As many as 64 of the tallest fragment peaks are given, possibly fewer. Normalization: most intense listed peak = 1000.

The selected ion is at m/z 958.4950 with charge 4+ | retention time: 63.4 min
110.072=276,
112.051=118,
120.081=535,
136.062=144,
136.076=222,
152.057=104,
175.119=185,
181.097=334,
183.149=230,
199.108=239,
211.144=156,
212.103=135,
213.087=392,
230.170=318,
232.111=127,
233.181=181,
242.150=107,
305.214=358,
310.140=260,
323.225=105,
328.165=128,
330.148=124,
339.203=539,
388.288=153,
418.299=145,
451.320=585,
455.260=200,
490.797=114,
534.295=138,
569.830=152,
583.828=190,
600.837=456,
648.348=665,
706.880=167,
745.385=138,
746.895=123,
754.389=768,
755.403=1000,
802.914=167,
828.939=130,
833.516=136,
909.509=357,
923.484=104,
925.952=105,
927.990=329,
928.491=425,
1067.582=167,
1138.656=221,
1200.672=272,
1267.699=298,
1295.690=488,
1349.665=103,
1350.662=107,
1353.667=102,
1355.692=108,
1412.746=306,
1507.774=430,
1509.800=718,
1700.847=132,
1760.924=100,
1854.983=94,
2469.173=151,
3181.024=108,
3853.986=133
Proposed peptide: (tmtpro)-RYLGDASVEPDPLQMPTFPPDYGFPERK(tmtpro), 0.99
PTMs: a TMTpro tag on the N-terminus and a TMTpro tag on K28
Monoisotopic mass: 3829.9635 Da
Share of listed intensity explained: 77%
Backbone bonds with an ion: 15 of 27
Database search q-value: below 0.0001
From protein: NADH dehydrogenase [ubiquinone] 1 beta subcomplex subunit 7 (NDUFB7, P17568)
Residues: 8-35
Observed mass: 3829.951 Da
Assigned peaks: 120.081: immonium F; 136.076: immonium Y; 181.097: int(PT-H2O); 183.149: int(PL-CO); 199.108: int(PT); 211.144: int(PL); 213.087: int(PD); 242.150: int(LQ); 305.214: intact tag; 310.140: int(PDP); 330.148: int(MPT); 339.203: int(PLQ); 451.320: y1; 455.260: b5++; 490.797: y5++; 534.295: b7++; 583.828: b8++; 600.837: y7++; 648.348: b9++; 706.880: y9++; 745.385: b11-H2O++; 746.895: y10-NH3++; 754.389: b11++; 755.403: y10++; 802.914: b12++; 828.939: y11++; 833.516: y4; 909.509: b5; 923.484: b14++; 927.990: y13++; 928.491: y13++ isotope; 1067.582: b7; 1200.672: y7; 1267.699: a9; 1295.690: b9; 1412.746: y9; 1507.774: b11; 1509.800: y10; 1854.983: y13

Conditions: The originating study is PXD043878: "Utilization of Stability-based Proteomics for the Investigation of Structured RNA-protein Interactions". The sample analysed here came from Homo sapiens. Sample conditions: strain: LNCaP; material: nuclear lysate. Protein digestion was performed with trypsin. Instrument: Orbitrap Exploris 480 (fragmentation by HCD).